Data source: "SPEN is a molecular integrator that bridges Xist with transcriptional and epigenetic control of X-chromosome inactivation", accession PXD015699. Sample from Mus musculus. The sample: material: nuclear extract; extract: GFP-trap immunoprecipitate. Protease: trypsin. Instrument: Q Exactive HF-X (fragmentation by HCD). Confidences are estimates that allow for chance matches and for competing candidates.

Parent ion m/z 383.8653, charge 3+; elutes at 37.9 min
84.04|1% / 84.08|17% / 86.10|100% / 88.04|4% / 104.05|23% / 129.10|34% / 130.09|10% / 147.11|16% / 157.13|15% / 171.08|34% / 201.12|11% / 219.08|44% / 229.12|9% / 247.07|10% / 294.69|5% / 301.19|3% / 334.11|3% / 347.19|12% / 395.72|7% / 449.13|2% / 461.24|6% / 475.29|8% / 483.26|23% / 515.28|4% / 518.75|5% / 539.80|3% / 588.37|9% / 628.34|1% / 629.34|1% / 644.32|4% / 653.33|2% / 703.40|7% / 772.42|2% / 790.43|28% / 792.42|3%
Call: LDMSDLKAEK
ID confidence: confident, 99%
Modified residues: none
Chemical formula: C48H84N12O18S
Calculated mass: 1148.5747 Da
Bond coverage: 8 of 9
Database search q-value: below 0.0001
Neutral mass: 1148.574 Da
Order taken from the database: A8-E9
Annotated peaks: 84.04: Imm-E-H2O, 84.08: Imm-K-NH3, 86.10: Imm-L/I, 88.04: Imm-D, 104.05: Imm-M, 129.10: y1-H2O, 130.09: y1-NH3, 147.11: y1, 201.12: a2, 219.08: int. MS, 229.12: b2, 247.07: int. DM, 294.69: y5²⁺, 334.11: int. DMS, 347.19: y3, 395.72: y7²⁺, 449.13: int. DMSD, 461.24: y8²⁺, 475.29: y4, 518.75: y9²⁺, 588.37: y5, 703.40: y6, 772.42: y7-H2O, 790.43: y7